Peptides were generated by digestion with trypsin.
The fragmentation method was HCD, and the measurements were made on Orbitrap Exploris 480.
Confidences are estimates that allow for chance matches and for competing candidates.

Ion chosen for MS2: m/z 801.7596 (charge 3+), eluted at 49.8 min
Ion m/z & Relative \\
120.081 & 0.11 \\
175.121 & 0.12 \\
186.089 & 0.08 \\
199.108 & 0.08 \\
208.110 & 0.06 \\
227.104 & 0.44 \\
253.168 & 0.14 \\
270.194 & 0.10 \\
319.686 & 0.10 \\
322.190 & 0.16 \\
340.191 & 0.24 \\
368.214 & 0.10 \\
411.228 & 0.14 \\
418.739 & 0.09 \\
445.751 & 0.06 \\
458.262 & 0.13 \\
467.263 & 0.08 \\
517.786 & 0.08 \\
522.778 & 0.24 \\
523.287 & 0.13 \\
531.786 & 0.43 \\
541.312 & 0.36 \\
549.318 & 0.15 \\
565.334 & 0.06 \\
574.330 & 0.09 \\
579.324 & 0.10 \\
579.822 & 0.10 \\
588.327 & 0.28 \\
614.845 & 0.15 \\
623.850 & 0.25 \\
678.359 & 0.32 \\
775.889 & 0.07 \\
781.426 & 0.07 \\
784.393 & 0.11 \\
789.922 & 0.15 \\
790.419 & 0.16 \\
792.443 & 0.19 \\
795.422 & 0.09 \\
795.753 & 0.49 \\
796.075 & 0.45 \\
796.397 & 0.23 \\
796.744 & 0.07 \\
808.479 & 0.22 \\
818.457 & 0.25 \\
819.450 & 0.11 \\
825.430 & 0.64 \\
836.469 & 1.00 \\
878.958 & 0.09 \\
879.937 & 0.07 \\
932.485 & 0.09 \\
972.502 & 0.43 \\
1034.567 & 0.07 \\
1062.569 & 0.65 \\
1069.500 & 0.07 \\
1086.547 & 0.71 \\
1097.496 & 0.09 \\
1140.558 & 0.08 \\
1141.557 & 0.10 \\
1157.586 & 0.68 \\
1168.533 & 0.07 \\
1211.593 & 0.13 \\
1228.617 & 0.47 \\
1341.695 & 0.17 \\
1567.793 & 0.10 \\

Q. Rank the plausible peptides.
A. LRPSSPPTPEIAANFFENLFR (99%)

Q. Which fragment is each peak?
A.
mz,ion
175.121,y1
322.190,y2
549.318,y4
678.359,y5
825.430,y6
972.502,y7
1086.547,y8
1157.586,y9
1228.617,y10
1341.695,y11
1567.793,y13
270.194,b2
541.312,b5
319.686,b6^2
368.214,b7^2
836.469,b8
418.739,b8^2
467.263,b9^2
1062.569,b10
531.786,b10^2
588.327,b11^2
623.850,b12^2
789.922,b15^2
1140.558,y9-NH3
1211.593,y10-NH3
775.889,y13-NH3^2
253.168,b2-NH3
818.457,b8-H2O
819.450,b8-NH3
458.262,b9-H2O^2
522.778,b10-H2O^2
579.324,b11-H2O^2
579.822,b11-NH3^2
614.845,b12-H2O^2
1034.567,a10
795.753,precursor-H2O^3
796.075,precursor-NH3^3
186.089,int. AN
199.108,int. PT
227.104,int. PE
340.191,int. PEI
411.228,int. PEIA
120.081,immonium F
790.419,b15^2+i
1141.557,y9-NH3+i

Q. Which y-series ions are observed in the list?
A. y1, y2, y4, y5, y6, y7, y8, y9, y10, y11 and y13.

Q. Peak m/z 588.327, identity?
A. The ion b11^2 accounts for m/z 588.327: the first 11 residues (LRPSSPPTPEI), charge 2+.

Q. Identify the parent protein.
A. DNA-directed RNA polymerase subunit beta (rpoB, A0A4P6HLU9, Solidesulfovibrio carbinolicus), residues 370 to 390.